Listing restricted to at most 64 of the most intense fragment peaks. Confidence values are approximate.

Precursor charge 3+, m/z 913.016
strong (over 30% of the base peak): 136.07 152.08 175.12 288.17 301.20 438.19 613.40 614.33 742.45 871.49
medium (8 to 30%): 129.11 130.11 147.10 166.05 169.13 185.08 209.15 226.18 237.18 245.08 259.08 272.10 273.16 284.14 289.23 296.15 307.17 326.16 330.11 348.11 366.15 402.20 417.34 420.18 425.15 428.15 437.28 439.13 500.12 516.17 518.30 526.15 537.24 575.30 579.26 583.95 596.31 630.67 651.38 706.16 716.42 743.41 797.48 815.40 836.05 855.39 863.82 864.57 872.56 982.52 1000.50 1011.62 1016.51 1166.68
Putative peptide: YHHVNSYDEDDT[+79.9663]T[+79.9663]EEEPVEIR
Match probability: 75%
Not ruled out: YHHVNS[+79.9663]YDEDDT[+79.9663]TEEEPVEIR, probability 10%; YHHVNS[+79.9663]YDEDDTT[+79.9663]EEEPVEIR, probability 5%
Same sequence; the site is what is uncertain.
Protein's organism: Mus musculus
Assignments for the leading candidate:
y5+ 613.40
imm. Y 136.07
b2+ 301.20
y2+ 288.17
b3+ 438.19
y7+ 871.49
y5+ isotope 614.33
y6+ 742.45
y1+ 175.12
b3-H2O+ 420.18
y7+ isotope 872.56
y3+ 417.34
y6+ isotope 743.41
y8+ 1000.50
y3++ 209.15
b8+ 1016.51
b5++ 326.16
y8-H2O+ 982.52
b5+ 651.38
b4+ 537.24
b3+ isotope 439.13
a2+ 273.16
y5++ 307.17

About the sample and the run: The sample derives from Mus musculus. Instrument of acquisition: Orbitrap Fusion Lumos. Low-resolution MS/MS; allow 0.5 m/z on fragment masses.